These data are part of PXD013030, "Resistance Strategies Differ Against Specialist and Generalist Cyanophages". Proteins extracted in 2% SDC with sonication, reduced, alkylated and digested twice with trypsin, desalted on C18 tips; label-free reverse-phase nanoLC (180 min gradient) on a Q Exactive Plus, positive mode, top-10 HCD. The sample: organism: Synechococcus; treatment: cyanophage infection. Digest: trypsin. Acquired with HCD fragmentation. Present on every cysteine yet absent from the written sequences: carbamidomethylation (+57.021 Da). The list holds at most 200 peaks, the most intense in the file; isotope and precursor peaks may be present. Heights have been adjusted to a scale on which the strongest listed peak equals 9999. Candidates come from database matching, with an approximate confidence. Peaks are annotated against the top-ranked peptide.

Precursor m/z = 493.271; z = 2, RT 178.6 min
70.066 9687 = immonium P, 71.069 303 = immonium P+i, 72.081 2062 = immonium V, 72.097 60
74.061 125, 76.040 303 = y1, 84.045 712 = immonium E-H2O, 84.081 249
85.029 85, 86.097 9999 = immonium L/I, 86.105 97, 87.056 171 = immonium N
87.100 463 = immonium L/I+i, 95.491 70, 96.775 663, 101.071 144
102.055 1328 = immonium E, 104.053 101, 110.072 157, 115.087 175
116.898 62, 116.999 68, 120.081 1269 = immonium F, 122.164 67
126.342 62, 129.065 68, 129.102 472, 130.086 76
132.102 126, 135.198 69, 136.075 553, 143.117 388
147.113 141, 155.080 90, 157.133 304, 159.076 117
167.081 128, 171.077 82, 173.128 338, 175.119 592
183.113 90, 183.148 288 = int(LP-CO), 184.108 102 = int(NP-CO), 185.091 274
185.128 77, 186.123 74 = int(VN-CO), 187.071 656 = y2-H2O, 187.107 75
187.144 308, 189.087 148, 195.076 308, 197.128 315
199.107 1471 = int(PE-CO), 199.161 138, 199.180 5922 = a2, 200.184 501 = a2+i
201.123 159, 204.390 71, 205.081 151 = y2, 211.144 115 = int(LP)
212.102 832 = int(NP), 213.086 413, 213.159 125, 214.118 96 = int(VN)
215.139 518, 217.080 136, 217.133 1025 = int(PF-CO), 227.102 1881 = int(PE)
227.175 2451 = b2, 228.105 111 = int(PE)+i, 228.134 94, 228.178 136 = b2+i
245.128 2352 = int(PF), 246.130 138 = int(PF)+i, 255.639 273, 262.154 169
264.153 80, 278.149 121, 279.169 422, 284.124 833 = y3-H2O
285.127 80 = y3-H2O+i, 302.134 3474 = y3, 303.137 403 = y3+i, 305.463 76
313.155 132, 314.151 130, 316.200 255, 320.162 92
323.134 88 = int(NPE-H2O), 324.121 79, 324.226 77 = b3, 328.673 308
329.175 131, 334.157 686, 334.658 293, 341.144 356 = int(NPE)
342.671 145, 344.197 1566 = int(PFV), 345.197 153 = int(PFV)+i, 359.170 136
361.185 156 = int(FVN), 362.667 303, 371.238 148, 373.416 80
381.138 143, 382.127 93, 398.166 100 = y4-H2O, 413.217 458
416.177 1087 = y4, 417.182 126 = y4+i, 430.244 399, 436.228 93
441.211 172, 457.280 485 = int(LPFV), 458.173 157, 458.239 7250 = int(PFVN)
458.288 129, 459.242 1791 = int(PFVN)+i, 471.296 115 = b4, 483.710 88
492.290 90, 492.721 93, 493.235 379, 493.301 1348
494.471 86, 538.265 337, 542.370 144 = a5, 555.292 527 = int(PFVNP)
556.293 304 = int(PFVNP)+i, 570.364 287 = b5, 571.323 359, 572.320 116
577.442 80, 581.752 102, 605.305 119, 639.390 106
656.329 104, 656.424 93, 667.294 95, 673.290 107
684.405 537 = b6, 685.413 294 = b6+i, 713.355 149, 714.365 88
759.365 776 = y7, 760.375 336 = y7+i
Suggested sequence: LLPFVNPEG (confident, 99%)
Modified residues: none
Molecular formula: C47H72N10O13
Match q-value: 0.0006
Specificity: one end was not made by the enzyme